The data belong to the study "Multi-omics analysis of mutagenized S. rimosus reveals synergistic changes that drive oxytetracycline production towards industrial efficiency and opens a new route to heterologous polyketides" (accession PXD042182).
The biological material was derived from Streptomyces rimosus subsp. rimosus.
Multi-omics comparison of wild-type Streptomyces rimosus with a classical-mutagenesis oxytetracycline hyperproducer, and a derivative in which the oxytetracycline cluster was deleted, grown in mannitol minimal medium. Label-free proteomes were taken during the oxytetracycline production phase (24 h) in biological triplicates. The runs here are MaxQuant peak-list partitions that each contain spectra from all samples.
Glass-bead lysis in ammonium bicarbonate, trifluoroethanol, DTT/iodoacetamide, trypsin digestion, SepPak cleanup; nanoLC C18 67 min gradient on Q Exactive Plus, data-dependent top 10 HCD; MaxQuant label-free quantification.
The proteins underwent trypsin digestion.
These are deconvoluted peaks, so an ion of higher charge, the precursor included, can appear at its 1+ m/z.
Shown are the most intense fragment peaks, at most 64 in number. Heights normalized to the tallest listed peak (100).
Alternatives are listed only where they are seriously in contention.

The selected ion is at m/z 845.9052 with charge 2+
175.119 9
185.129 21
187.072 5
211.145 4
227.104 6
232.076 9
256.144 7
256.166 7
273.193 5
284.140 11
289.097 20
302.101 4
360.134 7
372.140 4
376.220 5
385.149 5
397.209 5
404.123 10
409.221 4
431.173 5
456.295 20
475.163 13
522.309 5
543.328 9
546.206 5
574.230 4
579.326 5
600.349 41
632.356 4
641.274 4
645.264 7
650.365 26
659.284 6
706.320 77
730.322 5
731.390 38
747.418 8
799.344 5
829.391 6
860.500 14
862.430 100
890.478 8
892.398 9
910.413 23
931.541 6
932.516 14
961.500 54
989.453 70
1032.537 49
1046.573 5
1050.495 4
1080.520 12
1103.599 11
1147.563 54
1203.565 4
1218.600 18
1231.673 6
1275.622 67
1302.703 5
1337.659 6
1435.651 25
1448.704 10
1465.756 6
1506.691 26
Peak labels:
175.12: y1 +R
456.30: y4 +PLA
543.33: y5 +S
600.35: y6 +G
731.39: y7 +M
862.43: y8 +M
961.50: y9 +V
1032.54: y10 +A
1147.56: y11 +D
1218.60: y12 +A
1275.62: y13 +G
1435.65: y14 +C(cam)
1506.69: y15 +A
185.13: b2 +AI
256.17: b3 +A
659.28: b7
730.32: b8 +A
829.39: b9 +V
641.27: b7-H2O
187.07: internal AD
211.15: internal PL
232.08: internal AC(cam)
289.10: internal AC(cam)G
360.13: internal AC(cam)GA
404.12: internal C(cam)GAD
Hits:
* AIAC(cam)GADAVMMGSPLAR | secure
Intensity explained: 59%; Cleavages seen: 13 of 16; Source protein: Oxidoreductase (SRIMR7_22680, A0ABY3Z624)